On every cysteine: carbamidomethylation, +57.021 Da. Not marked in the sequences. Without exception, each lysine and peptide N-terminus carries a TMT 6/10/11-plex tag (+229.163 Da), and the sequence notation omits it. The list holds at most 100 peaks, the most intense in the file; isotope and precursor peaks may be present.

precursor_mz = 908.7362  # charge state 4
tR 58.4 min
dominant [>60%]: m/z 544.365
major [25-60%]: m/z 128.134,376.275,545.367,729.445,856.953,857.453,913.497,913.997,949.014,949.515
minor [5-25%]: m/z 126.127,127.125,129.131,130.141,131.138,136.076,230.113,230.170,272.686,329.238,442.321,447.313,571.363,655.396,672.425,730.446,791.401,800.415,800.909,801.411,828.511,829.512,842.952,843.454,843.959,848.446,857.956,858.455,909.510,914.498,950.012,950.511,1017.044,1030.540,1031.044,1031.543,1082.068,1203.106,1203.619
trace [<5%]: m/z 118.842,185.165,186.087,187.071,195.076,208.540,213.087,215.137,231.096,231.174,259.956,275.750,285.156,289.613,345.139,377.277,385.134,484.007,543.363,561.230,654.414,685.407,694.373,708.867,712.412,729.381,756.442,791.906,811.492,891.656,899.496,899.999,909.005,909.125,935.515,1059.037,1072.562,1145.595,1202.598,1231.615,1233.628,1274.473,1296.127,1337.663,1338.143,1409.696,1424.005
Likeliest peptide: VLENAEGDRTTPSIIAYTQDGETLVGQPAK
Confidence: 99%
Elemental formula: C152[13C]8H261N39[15N]2O54 | Mass error: +0.3 ppm | Bonds covered: 17 of 29 | Precursor neutral mass: 3630.916 Da | Stretches of unproven order: E6-S13, T18-D20, G21-L24
Peak identities:
| m/z | ion |
|---|---|
| 544.365 | y3 |
| 857.453 | b14^2+ iso1 |
| 729.445 | y5 |
| 949.515 | b16^2+ iso1 |
| 913.997 | b15^2+ iso1 |
| 128.134 | reporter ion |
| 376.275 | y1 |
| 856.953 | b14^2+ |
| 949.014 | b16^2+ |
| 545.367 | y3 iso1 |
| 913.497 | b15^2+ |
| 230.170 | cleaved tag |
| 131.138 | reporter ion |
| 950.012 | b16^2+ iso2 |
| 129.131 | reporter ion |
| 730.446 | y5 iso1 |
| 857.956 | b14^2+ iso2 |
| 130.141 | reporter ion |
| 447.313 | y2 |
| 127.125 | reporter ion |
| 828.511 | y6 |
| 914.498 | b15^2+ iso2 |
| 136.076 | imm(Y) |
| 800.415 | b13^2+ |
| 1031.543 | b17^2+ iso2 |
| 1031.044 | b17^2+ iso1 |
| 950.511 | b16^2+ iso3 |
| 272.686 | y3^2+ |
| 126.127 | reporter ion |
| 1203.106 | b20^2+ iso1 |
| 571.363 | b3 |
| 1030.540 | b17^2+ |
| 329.238 | b1 |
| 858.455 | b14^2+ iso3 |
| 230.113 | TQ internal |
| 848.446 | b14-NH3^2+ |
| 829.512 | y6 iso1 |
| 655.396 | y4-NH3 |
| 672.425 | y4 |
| 442.321 | b2 |
| 791.401 | b13-H2O^2+ |
| 791.906 | b13-H2O^2+ iso1 |
| 187.071 | EG internal |
| 756.442 | b5 |
| 345.139 | TQD internal |
| 1337.663 | b23-NH3^2+ |
| 215.137 | TL internal |
| 213.087 | ET-H2O internal |
| 543.363 | a3 |
| 1202.598 | b20^2+ |
| 1072.562 | b18-NH3^2+ |
| 654.414 | y4-H2O |
| 377.277 | y1 iso1 |
| 186.087 | NA internal |
| 712.412 | y5-NH3 |
| 685.407 | b4 |
| 231.174 | cleaved tag iso1 |
| 811.492 | y6-NH3 |
| 285.156 | VGQ internal |
| 231.096 | ET internal |

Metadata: Protein digestion was performed with trypsin.